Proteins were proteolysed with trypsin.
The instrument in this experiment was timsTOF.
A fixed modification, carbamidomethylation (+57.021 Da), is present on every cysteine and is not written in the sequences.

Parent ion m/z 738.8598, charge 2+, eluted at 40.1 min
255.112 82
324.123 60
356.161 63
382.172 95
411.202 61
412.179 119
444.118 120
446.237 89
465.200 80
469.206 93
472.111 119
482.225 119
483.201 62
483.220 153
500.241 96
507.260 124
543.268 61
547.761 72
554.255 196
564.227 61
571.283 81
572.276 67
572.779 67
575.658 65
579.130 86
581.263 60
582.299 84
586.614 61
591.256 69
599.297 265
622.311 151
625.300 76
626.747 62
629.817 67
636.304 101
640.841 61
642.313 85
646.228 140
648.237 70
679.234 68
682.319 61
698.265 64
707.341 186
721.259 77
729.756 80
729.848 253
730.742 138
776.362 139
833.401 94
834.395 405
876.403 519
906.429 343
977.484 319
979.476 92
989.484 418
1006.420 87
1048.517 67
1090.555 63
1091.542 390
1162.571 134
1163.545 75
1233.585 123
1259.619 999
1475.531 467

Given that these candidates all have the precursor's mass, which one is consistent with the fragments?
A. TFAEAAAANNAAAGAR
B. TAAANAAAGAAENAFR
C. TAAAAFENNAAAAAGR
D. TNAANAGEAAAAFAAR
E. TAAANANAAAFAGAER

The answer is B. A count of matched b and y ions gives 0 for A, 11 for B, 4 for C, 0 for D and 5 for E.

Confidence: 99%
Peak labels: 507.26 y4; 636.30 y5 +E; 707.34 y6 +A; 906.43 y9 +AGA; 977.48 y10 +A; 1048.52 y11 +A; 1162.57 y12 +N; 1233.59 y13 +A; 500.24 b6; 571.28 b7 +A; 642.31 b8 +A; 572.78 y12-H2O++; 411.20 b5-H2O; 412.18 b5-NH3; 482.23 b6-H2O; 483.22 b6-NH3; 554.26 b7-NH3; 625.30 b8-NH3; 682.32 b9-NH3; 729.85 precursor-H2O++